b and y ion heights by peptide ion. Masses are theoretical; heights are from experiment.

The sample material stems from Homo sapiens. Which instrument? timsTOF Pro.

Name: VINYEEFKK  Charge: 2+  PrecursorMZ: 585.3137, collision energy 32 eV
275.208	26	y2
327.203	41	b3
422.276	45	y3
551.319	33	y4
680.361	29	y5
843.425	40	y6
957.468	100	y7
1070.552	23	y8

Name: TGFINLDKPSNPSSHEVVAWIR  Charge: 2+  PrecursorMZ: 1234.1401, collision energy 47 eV
306.145	32	b3
474.282	55	y3
533.272	77	b5
545.319	100	y4
646.356	76	b6
761.383	82	b7
872.499	27	y7
889.478	33	b8
986.531	35	b9
1009.558	51	y8
1073.563	41	b10
1096.590	29	y9
1187.605	14	b11
1280.675	62	y11

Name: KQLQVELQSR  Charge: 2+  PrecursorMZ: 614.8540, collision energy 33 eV
257.161	49	b2
370.245	41	b3
390.210	35	y3
498.303	26	b4
503.294	36	y4
597.372	52	b5
632.336	68	y5
726.414	45	b6
731.405	67	y6
839.499	33	b7
859.463	33	y7
972.547	100	y8
1054.589	8	b9
1100.606	47	y9